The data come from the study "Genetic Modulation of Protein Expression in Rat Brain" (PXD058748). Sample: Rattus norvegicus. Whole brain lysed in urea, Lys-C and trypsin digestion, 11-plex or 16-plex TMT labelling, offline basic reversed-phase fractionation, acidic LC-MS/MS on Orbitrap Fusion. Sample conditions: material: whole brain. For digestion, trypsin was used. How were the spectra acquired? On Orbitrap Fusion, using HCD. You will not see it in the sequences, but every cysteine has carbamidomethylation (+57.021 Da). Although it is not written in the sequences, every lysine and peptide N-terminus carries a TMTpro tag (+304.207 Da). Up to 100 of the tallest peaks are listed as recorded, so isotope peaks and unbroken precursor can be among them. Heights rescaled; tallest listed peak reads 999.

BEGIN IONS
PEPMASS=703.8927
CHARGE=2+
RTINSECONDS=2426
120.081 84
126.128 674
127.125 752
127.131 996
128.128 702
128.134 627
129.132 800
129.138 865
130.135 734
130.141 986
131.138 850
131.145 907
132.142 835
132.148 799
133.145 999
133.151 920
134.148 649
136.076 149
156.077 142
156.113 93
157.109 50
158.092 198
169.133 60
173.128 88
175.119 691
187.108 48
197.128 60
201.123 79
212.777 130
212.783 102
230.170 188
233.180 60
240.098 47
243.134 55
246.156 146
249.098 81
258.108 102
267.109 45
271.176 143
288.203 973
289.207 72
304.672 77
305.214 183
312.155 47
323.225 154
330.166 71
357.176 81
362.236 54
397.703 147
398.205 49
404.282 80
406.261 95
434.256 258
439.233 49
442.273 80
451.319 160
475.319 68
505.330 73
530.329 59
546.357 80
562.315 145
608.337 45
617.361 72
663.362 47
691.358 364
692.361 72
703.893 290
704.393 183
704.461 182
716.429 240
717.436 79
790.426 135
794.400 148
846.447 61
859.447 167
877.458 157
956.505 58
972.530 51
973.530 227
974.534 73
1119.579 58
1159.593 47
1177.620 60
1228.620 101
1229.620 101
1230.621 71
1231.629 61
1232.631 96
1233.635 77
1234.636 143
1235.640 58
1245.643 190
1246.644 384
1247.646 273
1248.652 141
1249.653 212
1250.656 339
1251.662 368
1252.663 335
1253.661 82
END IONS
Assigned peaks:
* 133.15 = tag reporter
* 127.13 = tag reporter
* 130.14 = tag reporter
* 288.20 = y2
* 133.15 = tag reporter
* 131.15 = tag reporter
* 129.14 = tag reporter
* 131.14 = tag reporter
* 132.14 = tag reporter
* 129.13 = tag reporter
* 132.15 = tag reporter
* 127.13 = tag reporter
* 130.14 = tag reporter
* 128.13 = tag reporter
* 175.12 = y1
* 126.13 = tag reporter
* 134.15 = tag reporter
* 128.13 = tag reporter
* 691.36 = b3
* 703.89 = p^2
* 434.26 = b1
* 716.43 = y6
* 973.53 = y8
* 158.09 = y1-NH3
* 305.21 = cleaved tag
* 704.39 = p^2 iso1
* 859.45 = b5-H2O
* 877.46 = b5
* 562.32 = b2
* 271.18 = y2-NH3
* 790.43 = b4
* 258.11 = QE internal
* 406.26 = a1
* 173.13 = SL-CO internal
* 357.18 = QEV internal
* 201.12 = SL internal
* 717.44 = y6 iso1
* 974.53 = y8 iso1
* 617.36 = y5
* 289.21 = y2 iso1
* 692.36 = b3 iso1
* 330.17 = SLE internal
* 530.33 = y4
* 1119.58 = b7
* 956.51 = y8-NH3
* 243.13 = LE internal
* 972.53 = b6-H2O
* 157.11 = y1-H2O
* 187.11 = VS internal
* 312.16 = SLE-H2O internal
* 663.36 = a3
* 240.10 = QE-H2O internal
Likeliest peptide: EQEVSLELR
Confidence: 0.99
Lower-ranked matches: none in contention
Formula: C54[13C]7H104N14[15N]2O21; Mass error: -2.1 ppm; Matched intensity: 76%; Organism: Rattus norvegicus; Precursor neutral mass: 1405.771 Da